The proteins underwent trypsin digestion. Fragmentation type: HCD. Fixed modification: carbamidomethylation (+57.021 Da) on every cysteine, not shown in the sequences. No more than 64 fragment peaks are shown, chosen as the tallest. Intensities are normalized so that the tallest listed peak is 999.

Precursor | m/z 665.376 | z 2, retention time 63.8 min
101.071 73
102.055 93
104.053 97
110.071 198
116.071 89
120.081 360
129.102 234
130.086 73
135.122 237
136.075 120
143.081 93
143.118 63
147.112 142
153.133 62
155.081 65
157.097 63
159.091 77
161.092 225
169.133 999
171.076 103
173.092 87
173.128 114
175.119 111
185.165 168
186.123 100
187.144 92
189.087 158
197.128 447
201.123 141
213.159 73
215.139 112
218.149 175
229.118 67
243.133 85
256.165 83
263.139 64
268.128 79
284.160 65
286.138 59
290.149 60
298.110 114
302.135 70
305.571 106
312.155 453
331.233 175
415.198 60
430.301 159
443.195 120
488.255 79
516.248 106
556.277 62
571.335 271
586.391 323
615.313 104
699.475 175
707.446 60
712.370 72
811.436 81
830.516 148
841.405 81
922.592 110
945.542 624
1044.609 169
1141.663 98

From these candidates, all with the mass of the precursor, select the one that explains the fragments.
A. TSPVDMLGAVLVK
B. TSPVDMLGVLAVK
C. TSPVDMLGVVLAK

Candidate C. b and y ions matched in the spectrum: 10 for A, 11 for B and 13 for C.

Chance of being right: 0.99
Peak identities:
147.112: y1
218.149: y2
331.233: y3
430.301: y4
586.391: y6
699.475: y7
830.516: y8
945.542: y9
1044.609: y10
1141.663: y11
571.335: y11++
189.087: b2
286.138: b3
129.102: y1-H2O
130.086: y1-NH3
201.123: y2-NH3
171.076: b2-H2O
268.128: b3-H2O
161.092: a2
256.165: internal-GVV
284.160: internal-SPV
312.155: internal-PVD
443.195: internal-PVDM
556.277: internal-PVDML
104.053: imm(M)